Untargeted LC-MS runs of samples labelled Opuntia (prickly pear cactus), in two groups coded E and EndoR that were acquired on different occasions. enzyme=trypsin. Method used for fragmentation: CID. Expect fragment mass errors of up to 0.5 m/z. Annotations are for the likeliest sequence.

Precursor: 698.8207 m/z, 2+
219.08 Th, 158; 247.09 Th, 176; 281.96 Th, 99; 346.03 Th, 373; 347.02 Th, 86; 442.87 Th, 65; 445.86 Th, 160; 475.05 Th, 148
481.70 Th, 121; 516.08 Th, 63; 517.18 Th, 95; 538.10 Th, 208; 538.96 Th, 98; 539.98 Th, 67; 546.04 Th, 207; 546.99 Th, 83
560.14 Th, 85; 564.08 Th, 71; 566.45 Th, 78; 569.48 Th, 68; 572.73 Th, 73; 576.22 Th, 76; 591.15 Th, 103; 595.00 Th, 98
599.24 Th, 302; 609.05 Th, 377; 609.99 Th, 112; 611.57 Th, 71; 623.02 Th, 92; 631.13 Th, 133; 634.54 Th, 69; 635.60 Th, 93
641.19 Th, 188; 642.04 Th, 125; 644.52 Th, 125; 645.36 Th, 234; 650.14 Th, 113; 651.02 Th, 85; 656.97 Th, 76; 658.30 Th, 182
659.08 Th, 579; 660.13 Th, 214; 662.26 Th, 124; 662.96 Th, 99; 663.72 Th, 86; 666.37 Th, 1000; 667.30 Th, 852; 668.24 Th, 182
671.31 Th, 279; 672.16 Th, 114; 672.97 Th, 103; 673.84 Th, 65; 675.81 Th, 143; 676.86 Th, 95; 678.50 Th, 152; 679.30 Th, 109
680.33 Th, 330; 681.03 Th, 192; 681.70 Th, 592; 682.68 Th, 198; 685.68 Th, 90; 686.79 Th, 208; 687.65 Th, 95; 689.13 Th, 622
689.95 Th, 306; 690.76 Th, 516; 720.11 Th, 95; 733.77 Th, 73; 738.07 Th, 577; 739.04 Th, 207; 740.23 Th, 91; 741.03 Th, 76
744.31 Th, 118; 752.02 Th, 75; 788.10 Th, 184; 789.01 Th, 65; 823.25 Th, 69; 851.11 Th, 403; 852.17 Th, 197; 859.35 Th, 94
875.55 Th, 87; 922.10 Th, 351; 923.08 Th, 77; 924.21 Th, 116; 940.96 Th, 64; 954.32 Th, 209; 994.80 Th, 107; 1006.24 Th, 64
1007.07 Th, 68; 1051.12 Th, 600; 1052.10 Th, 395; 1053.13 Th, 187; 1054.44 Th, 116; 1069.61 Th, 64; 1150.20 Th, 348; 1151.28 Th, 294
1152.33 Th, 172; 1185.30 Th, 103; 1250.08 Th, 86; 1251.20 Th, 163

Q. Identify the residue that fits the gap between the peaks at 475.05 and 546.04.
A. Peak-to-peak difference 70.99; matches alanine (A), residue mass 71.04.

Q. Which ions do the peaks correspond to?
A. y_4 at 538.10 | y_5 +A at 609.05 | y_6 +E at 738.07 | y_7 +L at 851.11 | y_8 +A at 922.10 | y_9 +E at 1051.12 | y_10 +V at 1150.20 | b_3 +M(ox)VV at 346.03 | b_4 +E at 475.05 | b_5 +A at 546.04 | b_6 +L at 659.08 | b_7 +E at 788.10 | b_8 +A at 859.35 | b_9 +M(ox) at 1006.24 | y_6-H2O at 720.11 | b_6-H2O at 641.19 | y_4 13C at 538.96 | b_5 13C at 546.99 | y_5 13C at 609.99 | b_6 13C at 660.13 | y_6 13C at 739.04 | b_7 13C at 789.01 | y_7 13C at 852.17 | y_8 13C at 923.08 | y_9 13C at 1052.10 | y_10 13C at 1151.28

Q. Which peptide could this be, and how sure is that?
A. M(ox)VVEALEAM(ox)DEK
Match confidence: 99%

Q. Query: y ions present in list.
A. y4, y5, y6, y7, y8, y9 and y10.

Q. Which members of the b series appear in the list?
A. b3, b4, b5, b6, b7, b8 and b9.